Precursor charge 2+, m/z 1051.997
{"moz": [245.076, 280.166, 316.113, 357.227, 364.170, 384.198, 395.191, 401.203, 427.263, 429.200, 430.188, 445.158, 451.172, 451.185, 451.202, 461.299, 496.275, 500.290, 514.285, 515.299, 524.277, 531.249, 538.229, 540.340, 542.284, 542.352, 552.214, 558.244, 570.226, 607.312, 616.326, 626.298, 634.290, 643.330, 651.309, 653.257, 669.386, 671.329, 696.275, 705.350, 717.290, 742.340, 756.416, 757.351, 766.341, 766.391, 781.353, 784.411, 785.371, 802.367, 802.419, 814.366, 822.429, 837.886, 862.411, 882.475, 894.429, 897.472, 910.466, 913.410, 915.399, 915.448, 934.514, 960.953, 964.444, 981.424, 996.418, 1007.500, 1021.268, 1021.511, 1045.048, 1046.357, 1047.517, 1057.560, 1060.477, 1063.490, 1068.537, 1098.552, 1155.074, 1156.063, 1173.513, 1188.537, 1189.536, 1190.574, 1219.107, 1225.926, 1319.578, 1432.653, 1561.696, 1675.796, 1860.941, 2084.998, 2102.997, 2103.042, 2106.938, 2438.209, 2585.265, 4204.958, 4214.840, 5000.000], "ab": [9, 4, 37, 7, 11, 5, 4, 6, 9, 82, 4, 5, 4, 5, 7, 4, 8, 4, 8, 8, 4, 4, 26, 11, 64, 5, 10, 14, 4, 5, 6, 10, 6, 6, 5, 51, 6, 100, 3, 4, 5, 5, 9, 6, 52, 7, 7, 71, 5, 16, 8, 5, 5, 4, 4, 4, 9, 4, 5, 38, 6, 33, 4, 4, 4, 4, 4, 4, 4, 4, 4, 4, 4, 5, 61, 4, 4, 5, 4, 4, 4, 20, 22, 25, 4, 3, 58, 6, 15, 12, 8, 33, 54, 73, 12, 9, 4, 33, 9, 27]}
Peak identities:
m/z 671.329: b6
m/z 429.200: b4
m/z 784.411: b7
m/z 542.284: b5
m/z 1060.477: y9
m/z 1319.578: y11
m/z 766.341: y7
m/z 653.257: y6
m/z 913.410: y8
m/z 316.113: b3
m/z 915.448: b8
m/z 538.229: y5
m/z 1190.574: b10
m/z 1189.536: y10 13C
m/z 1188.537: y10
m/z 1561.696: y13
m/z 364.170: y3
m/z 245.076: b2
m/z 894.429: y15^2
m/z 756.416: a7
m/z 514.285: a5
m/z 781.353: y13^2
m/z 451.202: y4
m/z 766.391: b7-18
m/z 643.330: a6
m/z 1432.653: y12
m/z 401.203: a4
m/z 837.886: y14^2
m/z 524.277: b5-18
Top candidate: DEALIELMQFFLDSSGC(cam)K
How sure: secure
Formula: C92H143N21O31S2
Monoisotopic mass: 2101.9700 Da
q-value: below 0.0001
Observed mass: 2101.979 Da

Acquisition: Sample from Adineta vaga. Sample conditions: material: whole animal soluble protein extract. The protein sample was treated with trypsin for digestion. Instrument used: timsTOF Pro.